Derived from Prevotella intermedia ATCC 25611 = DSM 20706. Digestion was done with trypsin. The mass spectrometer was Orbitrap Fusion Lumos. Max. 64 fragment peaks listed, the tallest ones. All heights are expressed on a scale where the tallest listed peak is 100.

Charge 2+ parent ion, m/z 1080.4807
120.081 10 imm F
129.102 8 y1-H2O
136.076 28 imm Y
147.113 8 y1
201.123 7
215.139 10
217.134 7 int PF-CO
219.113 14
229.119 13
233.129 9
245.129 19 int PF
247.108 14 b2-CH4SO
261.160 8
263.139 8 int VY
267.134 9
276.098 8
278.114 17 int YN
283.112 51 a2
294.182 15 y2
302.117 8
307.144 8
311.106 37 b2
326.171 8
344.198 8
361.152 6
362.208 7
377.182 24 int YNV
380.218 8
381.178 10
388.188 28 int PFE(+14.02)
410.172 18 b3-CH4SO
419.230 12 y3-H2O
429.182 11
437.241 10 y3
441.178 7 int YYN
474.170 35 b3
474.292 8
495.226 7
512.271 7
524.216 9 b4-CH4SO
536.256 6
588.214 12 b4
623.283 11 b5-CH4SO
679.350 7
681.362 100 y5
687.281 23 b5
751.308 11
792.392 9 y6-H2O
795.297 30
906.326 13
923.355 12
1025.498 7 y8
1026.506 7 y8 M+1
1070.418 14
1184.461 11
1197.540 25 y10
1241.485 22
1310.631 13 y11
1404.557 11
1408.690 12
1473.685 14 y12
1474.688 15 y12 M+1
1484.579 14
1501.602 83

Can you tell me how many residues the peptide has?
17 residues.

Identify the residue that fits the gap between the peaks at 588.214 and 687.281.
The two peaks differ by 99.067; this matches valine (V), residue mass 99.068.

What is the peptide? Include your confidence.
M(+15.99)YYNVYIGDNTEPFE(+14.02)FK [highly likely, 90%]